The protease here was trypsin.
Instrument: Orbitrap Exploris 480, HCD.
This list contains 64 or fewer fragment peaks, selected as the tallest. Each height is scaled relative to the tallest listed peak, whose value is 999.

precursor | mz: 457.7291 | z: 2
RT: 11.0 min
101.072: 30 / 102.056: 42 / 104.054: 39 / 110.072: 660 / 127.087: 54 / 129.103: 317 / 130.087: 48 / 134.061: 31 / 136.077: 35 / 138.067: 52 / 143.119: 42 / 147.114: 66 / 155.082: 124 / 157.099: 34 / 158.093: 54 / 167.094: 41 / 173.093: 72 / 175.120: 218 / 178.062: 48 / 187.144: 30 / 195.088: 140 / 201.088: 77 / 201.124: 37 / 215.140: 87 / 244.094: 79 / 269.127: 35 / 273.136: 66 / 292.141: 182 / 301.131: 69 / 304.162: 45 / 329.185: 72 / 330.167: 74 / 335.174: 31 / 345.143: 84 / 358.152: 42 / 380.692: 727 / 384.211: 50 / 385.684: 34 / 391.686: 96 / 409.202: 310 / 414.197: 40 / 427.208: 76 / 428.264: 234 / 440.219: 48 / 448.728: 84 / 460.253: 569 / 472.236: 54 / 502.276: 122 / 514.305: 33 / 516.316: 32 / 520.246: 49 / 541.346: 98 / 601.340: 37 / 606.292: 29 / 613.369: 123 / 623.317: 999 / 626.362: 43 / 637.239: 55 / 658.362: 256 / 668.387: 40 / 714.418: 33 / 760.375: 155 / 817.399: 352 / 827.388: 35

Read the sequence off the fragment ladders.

The neutral mass of the precursor (m/z 457.7291, 2+) is 913.444 Da.

With water plus a proton (19.018) as the starting point, the y ladder from the C-terminus reads:
y1 175.120: +156.102 = R
y2 304.162: +129.042 = E
y? 460.253: +156.091 = a mass that would fit R, or G + V
y? 623.317: +163.064 = Y
y? 760.375: +137.058 = H
y? 817.399: +57.024 = G
Gap between the last y ion and the whole peptide (MH+): 97.05 = P

The b ions, taken from the N-terminus, build up from a proton (1.007):
b2 155.082: +154.075 = a mass that would fit G + P
b3 292.141: +137.059 = H

Reading, N- to C-terminus: PGHY[156.091]ER (unresolved stretches are given as masses).

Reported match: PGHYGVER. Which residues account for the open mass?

Gap 156.091 -> GV (156.090)
The peptide's calculated mass is 913.441 Da.

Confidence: 0.99
Assignments: {"102.056": "imm E", "110.072": "imm H", "127.087": "a2", "129.103": "internal GV-28", "136.077": "imm Y", "155.082": "b2", "157.099": "internal GV", "158.093": "y1-17", "167.094": "internal GH-28", "175.120": "y1", "195.088": "internal GH", "273.136": "internal HY-28", "292.141": "b3", "301.131": "internal HY", "304.162": "y2", "358.152": "internal GHY", "380.692": "y6^2", "409.202": "y7^2", "448.728": "precursor-18^2", "460.253": "y4", "606.292": "y5-17", "623.317": "y5", "760.375": "y6", "817.399": "y7"}